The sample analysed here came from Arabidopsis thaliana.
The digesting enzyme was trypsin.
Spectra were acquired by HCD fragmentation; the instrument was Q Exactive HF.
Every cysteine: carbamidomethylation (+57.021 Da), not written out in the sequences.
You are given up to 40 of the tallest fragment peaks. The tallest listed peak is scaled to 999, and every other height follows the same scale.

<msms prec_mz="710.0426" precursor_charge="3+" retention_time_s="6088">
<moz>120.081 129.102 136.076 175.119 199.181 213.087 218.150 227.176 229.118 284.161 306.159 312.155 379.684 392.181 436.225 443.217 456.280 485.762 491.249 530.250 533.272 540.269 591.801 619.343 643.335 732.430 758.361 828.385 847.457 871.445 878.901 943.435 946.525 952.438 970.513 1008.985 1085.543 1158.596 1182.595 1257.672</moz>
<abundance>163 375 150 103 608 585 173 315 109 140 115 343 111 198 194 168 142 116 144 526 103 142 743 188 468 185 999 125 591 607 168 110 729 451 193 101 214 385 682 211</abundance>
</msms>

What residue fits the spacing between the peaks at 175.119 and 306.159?
With a residue mass of 131.040, methionine (M) matches the gap of 131.040.

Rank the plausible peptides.
KLDVYIDVPDVIDISHMR
Posterior probability: 0.99

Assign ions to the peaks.
175.119 y1
306.159 y2
443.217 y3
530.250 y4
643.335 y5
758.361 y6
379.684 y6++
871.445 y7
436.225 y7++
970.513 y8
485.762 y8++
1085.543 y9
1182.595 y10
591.801 y10++
456.280 b4
619.343 b5
732.430 b6
847.457 b7
946.525 b8
1158.596 b10
1257.672 b11
213.087 internal PD
229.118 internal LD
312.155 internal DVP
392.181 internal YID
491.249 internal LDVY
540.269 internal PDVID
136.076 immonium Y

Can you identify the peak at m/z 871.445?
The peak at m/z 871.445 comes from y7, that is, the last 7 residues (IDISHMR), charge 1+.

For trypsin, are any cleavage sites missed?
Yes; the enzyme missed 1, after K1.

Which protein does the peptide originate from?
Ubiquitin carboxyl-terminal hydrolase 14 (UBP14, Q8L6Y1), residues 570 to 587; number of other genes with the same peptide: 3.

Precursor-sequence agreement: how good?
The expected m/z is 710.0418, making the error +1.2 ppm.